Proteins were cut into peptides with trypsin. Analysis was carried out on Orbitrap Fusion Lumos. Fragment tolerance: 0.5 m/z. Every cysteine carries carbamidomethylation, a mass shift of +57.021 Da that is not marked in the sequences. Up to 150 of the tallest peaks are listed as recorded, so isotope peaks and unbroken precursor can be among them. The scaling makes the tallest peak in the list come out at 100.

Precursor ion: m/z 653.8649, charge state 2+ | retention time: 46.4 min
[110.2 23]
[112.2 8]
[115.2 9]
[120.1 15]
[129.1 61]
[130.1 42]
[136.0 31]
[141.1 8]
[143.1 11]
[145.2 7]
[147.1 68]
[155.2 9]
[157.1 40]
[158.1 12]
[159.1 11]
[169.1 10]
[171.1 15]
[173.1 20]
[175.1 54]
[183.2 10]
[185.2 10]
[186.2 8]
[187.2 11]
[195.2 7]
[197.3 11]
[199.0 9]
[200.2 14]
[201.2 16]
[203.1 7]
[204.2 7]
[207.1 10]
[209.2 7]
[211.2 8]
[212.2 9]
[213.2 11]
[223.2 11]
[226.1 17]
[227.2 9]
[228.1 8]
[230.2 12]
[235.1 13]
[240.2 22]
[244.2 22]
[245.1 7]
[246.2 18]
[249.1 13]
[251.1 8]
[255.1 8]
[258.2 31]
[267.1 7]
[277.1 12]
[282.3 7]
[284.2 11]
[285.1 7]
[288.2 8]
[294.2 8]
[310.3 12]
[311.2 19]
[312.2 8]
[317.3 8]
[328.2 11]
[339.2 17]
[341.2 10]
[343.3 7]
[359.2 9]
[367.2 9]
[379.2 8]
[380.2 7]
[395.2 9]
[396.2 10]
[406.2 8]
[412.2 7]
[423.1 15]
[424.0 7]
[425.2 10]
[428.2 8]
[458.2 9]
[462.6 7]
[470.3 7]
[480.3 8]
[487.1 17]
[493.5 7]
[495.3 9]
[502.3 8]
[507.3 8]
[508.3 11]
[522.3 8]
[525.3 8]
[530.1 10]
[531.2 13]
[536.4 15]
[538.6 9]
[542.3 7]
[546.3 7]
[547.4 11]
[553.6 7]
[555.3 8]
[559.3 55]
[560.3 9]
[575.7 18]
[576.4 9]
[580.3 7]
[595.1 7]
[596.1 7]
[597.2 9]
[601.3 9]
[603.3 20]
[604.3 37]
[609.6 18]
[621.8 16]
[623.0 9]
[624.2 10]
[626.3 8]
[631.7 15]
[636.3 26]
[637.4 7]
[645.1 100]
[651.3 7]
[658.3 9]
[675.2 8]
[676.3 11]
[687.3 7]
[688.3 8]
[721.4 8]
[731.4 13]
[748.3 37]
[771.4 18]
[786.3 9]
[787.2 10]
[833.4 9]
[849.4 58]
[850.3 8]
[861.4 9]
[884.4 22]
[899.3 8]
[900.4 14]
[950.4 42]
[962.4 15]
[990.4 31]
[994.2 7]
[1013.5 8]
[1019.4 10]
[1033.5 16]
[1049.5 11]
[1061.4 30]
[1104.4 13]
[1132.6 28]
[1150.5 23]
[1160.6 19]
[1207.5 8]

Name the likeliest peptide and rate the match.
{"RHELPDTLGLR": 0.99}

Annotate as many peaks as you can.
175.1: y1 +R, 288.2: y2 +L, 458.2: y4 +LG, 559.3: y5 +T, 771.4: y7 +PD, 884.4: y8 +L, 1013.5: y9 +E, 507.3: y9^2, 294.2: b2 +RH, 423.1: b3 +E, 536.4: b4 +L, 748.3: b6 +PD, 849.4: b7 +T, 962.4: b8 +L, 1019.4: b9 +G, 1132.6: b10 +L, 157.1: y1-18, 542.3: y5-17, 277.1: b2-17, 406.2: b3-17, 129.1: a1, 395.2: a3, 645.1: parent-18^2, 110.2: immonium H, 560.3: y5 iso1, 850.3: b7 iso1

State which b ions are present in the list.
b2, b3, b4, b6, b7, b8, b9 and b10.

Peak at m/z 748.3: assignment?
m/z 748.3 = b6; the first 6 residues (RHELPD), charge 1+.

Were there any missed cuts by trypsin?
1: after R1.